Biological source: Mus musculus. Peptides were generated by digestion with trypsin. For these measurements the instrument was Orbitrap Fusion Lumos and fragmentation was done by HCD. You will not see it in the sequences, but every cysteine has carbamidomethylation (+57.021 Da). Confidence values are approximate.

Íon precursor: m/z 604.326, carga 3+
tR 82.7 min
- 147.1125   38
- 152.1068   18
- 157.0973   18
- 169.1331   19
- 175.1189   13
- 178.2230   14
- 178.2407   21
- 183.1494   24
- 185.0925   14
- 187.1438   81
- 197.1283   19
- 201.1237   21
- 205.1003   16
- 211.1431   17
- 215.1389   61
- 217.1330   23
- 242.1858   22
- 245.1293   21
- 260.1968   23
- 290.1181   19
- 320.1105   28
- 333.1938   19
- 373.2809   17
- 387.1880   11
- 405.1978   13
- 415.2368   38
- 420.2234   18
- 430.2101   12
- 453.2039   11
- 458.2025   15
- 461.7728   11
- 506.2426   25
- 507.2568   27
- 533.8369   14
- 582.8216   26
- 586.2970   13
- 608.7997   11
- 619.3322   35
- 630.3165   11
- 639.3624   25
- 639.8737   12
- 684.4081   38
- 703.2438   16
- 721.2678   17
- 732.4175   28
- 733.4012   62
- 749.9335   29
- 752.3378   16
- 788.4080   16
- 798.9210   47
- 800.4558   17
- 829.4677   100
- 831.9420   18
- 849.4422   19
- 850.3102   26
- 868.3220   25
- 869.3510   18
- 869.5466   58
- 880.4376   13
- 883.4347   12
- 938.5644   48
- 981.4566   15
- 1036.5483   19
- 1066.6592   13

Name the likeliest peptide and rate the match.
LTMGMLKS[Phospho]PNTAILIK, probability 95%

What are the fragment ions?
147.1125: y1 | 187.1438: y3++ | 197.1283: b2-H2O | 215.1389: b2 | 242.1858: y2-H2O | 245.1293: internal ML | 260.1968: y2 | 290.1181: internal TMG | 320.1105: internal MGM | 373.2809: y3 | 533.8369: y10-H3PO4++ | 582.8216: y10++ | 639.3624: y11++ | 684.4081: y13-H3PO4++ | 733.4012: y13++ | 749.9335: y14-H3PO4++ | 798.9210: y14++ | 800.4558: y15-H3PO4++ | 849.4422: y15++ | 869.5466: y8 | 938.5644: y9-H3PO4 | 1036.5483: y9 | 1066.6592: y10-H3PO4

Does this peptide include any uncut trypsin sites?
Uncut after K7; total 1.

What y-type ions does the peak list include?
y1, y2, y3, y8, y9, y10, y11, y13, y14 and y15.